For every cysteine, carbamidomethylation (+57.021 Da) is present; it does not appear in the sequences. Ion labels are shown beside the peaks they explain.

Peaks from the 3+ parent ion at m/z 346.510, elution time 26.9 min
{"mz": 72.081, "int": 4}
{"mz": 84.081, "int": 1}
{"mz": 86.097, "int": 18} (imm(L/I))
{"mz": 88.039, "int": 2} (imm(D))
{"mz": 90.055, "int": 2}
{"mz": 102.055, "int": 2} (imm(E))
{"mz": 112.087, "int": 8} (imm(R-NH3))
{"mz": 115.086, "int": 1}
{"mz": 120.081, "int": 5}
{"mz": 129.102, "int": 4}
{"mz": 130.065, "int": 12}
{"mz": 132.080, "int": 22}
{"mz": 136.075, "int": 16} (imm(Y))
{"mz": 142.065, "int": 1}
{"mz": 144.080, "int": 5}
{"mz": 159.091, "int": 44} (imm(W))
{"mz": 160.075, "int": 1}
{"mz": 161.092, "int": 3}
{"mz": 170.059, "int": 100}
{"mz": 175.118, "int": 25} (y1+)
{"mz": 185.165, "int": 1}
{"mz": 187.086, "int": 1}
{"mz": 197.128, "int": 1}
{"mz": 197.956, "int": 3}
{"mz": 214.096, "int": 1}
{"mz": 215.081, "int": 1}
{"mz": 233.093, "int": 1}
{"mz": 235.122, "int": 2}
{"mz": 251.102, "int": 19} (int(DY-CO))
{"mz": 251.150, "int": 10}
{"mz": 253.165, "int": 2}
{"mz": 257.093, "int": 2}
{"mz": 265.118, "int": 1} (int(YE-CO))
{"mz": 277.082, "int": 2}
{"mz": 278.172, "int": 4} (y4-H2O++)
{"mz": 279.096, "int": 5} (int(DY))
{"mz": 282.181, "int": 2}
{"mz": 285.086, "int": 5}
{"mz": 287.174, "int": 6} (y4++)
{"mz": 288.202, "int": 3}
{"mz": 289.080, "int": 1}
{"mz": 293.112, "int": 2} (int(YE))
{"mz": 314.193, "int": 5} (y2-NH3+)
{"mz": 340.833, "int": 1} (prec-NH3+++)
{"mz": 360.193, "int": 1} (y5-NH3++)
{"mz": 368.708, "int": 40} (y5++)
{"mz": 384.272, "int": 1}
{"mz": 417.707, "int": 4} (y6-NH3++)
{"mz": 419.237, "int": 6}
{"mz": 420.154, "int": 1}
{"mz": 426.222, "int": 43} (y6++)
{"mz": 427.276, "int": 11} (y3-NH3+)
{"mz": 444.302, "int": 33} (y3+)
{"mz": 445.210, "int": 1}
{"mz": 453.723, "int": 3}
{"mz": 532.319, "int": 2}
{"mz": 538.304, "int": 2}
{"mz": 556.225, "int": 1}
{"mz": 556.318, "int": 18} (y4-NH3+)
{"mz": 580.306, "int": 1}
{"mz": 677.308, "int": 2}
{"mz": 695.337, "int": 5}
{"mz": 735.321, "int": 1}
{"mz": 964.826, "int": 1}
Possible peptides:
  WDYELRR	99%
Modifications: none | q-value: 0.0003 | Order taken from the database: L5-R6

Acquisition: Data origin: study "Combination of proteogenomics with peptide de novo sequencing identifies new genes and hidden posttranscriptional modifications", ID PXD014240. Sample organism: Sordaria macrospora. The sample: strain: R19027 (wild type); genotype: wild type; genome: PRJNA391581; material: mycelium; time: 7 days; medium: BMM liquid medium; method: trypsin digestion, pH 8. Digestion: trypsin.